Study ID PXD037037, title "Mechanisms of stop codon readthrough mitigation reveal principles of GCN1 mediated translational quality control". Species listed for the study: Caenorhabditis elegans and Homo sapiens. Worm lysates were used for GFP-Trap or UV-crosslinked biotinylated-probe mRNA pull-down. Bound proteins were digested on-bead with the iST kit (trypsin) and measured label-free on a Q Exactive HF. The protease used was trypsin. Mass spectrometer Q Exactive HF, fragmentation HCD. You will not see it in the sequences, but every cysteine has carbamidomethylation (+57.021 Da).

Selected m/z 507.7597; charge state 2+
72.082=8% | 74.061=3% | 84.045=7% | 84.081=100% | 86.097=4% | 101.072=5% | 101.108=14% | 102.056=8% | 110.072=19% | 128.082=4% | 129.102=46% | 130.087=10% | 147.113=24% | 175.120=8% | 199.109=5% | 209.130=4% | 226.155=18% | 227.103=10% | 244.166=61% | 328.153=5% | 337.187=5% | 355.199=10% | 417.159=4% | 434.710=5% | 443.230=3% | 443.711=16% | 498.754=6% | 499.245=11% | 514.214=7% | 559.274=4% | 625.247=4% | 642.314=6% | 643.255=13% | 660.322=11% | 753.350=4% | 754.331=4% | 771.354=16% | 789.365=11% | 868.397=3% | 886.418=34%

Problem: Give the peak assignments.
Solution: 147.113 is y1; 244.166 is y2; 559.274 is y5; 660.322 is y6; 789.365 is y7; 886.418 is y8; 443.711 is y8++; 226.155 is b2; 355.199 is b3; 642.314 is b6; 771.354 is b7; 868.397 is b8; 434.710 is b8++; 129.102 is y1-H2O; 130.087 is y1-NH3; 209.130 is b2-NH3; 337.187 is b3-H2O; 753.350 is b7-H2O; 754.331 is b7-NH3; 101.108 is a1; 498.754 is prec-H2O++; 499.245 is prec-NH3++; 199.109 is int. PE-CO; 227.103 is int. PE; 328.153 is int. PET; 514.214 is int. PETGE; 643.255 is int. PETGEE; 74.061 is imm T; 84.045 is imm E-H2O; 84.081 is imm K-NH3; 102.056 is imm E

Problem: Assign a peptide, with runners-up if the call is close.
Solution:
- KPETGEEPK - confident

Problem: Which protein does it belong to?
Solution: Lipoprotein (CELE_F36H12.5, O76715, Caenorhabditis elegans), residues 63 to 71.